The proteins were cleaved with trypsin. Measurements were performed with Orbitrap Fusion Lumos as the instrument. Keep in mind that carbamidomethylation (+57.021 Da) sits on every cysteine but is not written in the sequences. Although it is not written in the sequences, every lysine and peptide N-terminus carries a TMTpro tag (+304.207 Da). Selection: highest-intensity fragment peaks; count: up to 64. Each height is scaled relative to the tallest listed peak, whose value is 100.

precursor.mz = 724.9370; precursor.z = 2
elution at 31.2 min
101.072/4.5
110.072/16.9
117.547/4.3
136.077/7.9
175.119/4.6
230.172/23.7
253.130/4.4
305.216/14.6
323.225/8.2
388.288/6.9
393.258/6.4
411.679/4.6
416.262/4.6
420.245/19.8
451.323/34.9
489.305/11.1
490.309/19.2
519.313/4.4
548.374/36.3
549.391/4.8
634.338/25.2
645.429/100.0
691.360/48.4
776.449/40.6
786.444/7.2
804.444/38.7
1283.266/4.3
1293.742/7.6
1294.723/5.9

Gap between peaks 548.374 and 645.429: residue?
The difference is 97.055, which corresponds to proline (P), residue mass 97.053.

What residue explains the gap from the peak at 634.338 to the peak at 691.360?
They sit 57.022 apart, and that matches glycine (G) (residue mass 57.021).

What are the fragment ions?
y(1) +K at 451.32, y(2) +P at 548.37, y(3) +P at 645.43, b(1) +D at 420.25, b(2) +V at 519.31, b(3) +D at 634.34, b(4) +G at 691.36, b(5) +L at 804.44, b(5)-H2O at 786.44, a(5) at 776.45, intact tag at 305.22

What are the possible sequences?
DVDGLPPK
Confidence: 0.99

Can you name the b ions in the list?
b1, b2, b3, b4 and b5.

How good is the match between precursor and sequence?
With a calculated m/z of 724.9339, the error comes to +4.3 ppm.

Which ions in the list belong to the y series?
y1, y2 and y3.